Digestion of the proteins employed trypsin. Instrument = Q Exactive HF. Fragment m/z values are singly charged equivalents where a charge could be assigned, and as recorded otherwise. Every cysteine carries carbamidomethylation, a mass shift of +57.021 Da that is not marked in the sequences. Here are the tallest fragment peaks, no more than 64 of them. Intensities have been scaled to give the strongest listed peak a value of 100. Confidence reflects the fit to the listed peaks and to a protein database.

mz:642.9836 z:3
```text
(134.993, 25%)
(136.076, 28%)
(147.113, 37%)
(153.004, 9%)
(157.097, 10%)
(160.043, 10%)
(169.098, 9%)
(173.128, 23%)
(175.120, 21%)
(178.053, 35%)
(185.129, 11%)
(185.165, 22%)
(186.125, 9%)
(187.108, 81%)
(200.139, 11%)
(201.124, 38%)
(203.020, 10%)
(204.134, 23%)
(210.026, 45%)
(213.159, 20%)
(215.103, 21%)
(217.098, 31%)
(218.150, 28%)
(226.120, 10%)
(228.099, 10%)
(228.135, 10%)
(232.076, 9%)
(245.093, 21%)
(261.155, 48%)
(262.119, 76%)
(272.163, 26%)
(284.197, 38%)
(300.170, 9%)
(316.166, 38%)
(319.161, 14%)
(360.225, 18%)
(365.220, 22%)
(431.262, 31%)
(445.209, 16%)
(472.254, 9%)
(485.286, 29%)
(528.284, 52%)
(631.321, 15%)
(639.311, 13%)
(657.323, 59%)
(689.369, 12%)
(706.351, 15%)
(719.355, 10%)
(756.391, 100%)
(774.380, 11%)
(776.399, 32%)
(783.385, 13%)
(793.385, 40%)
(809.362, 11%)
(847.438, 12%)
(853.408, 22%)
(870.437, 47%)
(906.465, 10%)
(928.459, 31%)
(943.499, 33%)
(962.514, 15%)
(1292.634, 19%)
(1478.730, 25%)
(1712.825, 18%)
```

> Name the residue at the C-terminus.
Lysine (K)

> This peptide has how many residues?
A total of 18 residues.

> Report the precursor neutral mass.
Applying (m/z − 1.00728) × 3 yields 1925.929 Da.

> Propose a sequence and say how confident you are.
DVFSSVDSQSSKDLIDGK, high, 99%

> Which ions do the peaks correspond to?
187.108 = a2, 147.113 = y1, 1478.730 = y14, 204.134 = y2, 215.103 = b2, 1292.634 = y12, 1712.825 = y16, 962.514 = y9, 319.161 = y3, 783.385 = y15²⁺, 774.380 = y15-H2O²⁺, 186.125 = y2-H2O